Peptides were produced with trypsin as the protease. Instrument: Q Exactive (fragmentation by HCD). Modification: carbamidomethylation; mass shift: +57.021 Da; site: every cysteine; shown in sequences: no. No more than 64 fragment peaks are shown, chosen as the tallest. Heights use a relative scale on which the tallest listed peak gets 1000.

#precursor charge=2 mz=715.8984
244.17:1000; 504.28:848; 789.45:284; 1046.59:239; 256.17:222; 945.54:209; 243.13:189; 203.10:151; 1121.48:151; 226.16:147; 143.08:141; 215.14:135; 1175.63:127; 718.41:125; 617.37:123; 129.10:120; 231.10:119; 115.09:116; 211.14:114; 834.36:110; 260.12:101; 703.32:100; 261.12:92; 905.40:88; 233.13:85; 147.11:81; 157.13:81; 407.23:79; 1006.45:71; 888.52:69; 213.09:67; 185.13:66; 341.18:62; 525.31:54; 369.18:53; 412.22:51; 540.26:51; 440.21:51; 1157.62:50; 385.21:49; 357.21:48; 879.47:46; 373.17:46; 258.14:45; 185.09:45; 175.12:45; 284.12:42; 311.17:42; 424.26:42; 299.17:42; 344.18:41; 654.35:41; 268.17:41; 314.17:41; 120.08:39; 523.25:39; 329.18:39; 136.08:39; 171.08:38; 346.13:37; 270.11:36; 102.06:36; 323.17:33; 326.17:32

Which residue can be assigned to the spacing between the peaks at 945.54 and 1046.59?
Delta = 101.05; match: threonine (T) (residue mass 101.05).

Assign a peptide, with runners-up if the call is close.
AAIETGVATLPYPK (0.99)

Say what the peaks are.
102.06 -> immonium E, 115.09 -> a(2), 129.10 -> y(1)-18, 136.08 -> immonium Y, 143.08 -> b(2), 147.11 -> y(1), 157.13 -> internal AI-28, 185.13 -> internal AI, 203.10 -> internal ET-28, 211.14 -> internal LP, 213.09 -> internal ET-18, 215.14 -> internal TL, 226.16 -> y(2)-18, 231.10 -> internal ET, 233.13 -> internal PY-28, 243.13 -> internal IE, 244.17 -> y(2), 256.17 -> b(3), 258.14 -> internal TGV, 261.12 -> internal PY, 314.17 -> internal AIE, 326.17 -> internal IET-18, 329.18 -> internal TGVA, 344.18 -> internal IET, 357.21 -> a(4), 385.21 -> b(4), 407.23 -> y(3), 504.28 -> y(4), 617.37 -> y(5), 718.41 -> y(6), 789.45 -> y(7), 888.52 -> y(8), 945.54 -> y(9), 1046.59 -> y(10), 1157.62 -> y(11)-18, 1175.63 -> y(11)

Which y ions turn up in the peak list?
y1, y2, y3, y4, y5, y6, y7, y8, y9, y10 and y11.

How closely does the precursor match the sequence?
The error is +0.4 ppm, given a calculated m/z of 715.8981.

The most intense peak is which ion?
The ion at m/z 244.17 is y(2), corresponding to the last 2 residues (PK), charge 1+.